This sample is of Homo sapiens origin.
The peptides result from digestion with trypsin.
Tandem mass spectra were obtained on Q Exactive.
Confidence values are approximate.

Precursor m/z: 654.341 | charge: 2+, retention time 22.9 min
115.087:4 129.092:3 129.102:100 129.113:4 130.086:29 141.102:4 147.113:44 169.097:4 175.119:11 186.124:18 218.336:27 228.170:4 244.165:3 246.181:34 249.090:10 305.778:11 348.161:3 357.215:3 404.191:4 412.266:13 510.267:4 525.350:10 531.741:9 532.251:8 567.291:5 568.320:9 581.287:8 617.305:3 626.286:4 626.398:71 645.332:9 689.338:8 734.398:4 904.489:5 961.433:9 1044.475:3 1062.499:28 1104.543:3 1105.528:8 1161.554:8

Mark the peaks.
147.11	y_1+
246.18	y_2+
904.49	y_7+
186.12	b_2+
404.19	b_3+
689.34	b_5+
1062.50	b_8+
581.29	b_9++
129.10	y_1-H2O+
130.09	y_1-NH3+
228.17	y_2-H2O+
357.22	y_3-H2O+
1104.54	y_8-H2O+
1105.53	y_8-NH3+
169.10	b_2-NH3+
645.33	p-H2O++
129.11	Imm-R

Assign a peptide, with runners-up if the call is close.
  GKW[+31.9898]ERPFEVK	good, 90%

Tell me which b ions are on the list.
b2, b3, b5, b8 and b9.

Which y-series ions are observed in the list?
y1, y2 and y7.